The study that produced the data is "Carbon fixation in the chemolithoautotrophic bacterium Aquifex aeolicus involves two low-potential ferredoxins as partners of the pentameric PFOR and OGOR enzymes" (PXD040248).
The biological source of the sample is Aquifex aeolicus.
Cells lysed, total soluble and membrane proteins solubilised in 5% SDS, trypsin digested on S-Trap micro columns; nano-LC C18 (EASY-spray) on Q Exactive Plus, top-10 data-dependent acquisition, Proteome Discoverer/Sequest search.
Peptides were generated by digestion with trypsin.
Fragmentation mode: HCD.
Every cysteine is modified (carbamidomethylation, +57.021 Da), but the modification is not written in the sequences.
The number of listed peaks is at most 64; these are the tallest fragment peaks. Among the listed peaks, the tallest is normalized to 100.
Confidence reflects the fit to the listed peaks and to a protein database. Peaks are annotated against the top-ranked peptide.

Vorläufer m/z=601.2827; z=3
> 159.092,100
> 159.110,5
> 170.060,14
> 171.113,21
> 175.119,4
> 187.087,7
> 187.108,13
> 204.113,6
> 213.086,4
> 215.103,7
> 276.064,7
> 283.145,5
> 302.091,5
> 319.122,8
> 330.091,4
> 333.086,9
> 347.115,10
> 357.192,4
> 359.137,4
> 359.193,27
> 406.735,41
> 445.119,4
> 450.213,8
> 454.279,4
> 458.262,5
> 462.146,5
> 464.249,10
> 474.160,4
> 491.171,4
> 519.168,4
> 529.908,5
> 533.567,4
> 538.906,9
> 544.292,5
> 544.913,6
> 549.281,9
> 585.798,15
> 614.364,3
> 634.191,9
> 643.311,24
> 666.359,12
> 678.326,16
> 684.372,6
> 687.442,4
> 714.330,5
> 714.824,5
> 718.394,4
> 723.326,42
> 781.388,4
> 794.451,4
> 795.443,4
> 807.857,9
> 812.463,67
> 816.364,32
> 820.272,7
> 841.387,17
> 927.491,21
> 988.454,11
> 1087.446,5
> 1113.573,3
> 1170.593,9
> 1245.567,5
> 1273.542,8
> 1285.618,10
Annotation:
| m/z | ion |
|---|---|
| 159.09 | W immonium |
| 171.11 | b2 |
| 213.09 | DP internal |
| 276.06 | CD internal |
| 319.12 | WC-CO internal |
| 333.09 | CDG internal |
| 347.12 | WC internal |
| 357.19 | b3 |
| 359.14 | DGW internal |
| 359.19 | y3 |
| 406.74 | y7++ |
| 454.28 | PTRV internal |
| 458.26 | y4 |
| 462.15 | WCD internal |
| 464.25 | y8++ |
| 474.16 | DGWD internal |
| 519.17 | WCDG internal |
| 585.80 | y10++ |
| 614.36 | y5 |
| 643.31 | y11++ |
| 666.36 | PTRVPD internal |
| 714.33 | y12-H2O++ |
| 723.33 | y12++ |
| 794.45 | y7-H2O |
| 795.44 | y7-NH3 |
| 807.86 | y13-NH3++ |
| 812.46 | y7 |
| 816.36 | y13++ |
| 927.49 | y8 |
| 1113.57 | y9 |
| 1170.59 | y10 |
| 1285.62 | y11 |
Match: AVWCDGWDPTRVPDK
P(correct): 0.99
Modifications: only the fixed ones
Molecular formula: C80H116N22O24S
Calculated monoisotopic mass: 1800.8254 Da
Cleavages seen: 10 of 14
Precursor neutral mass: 1800.826 Da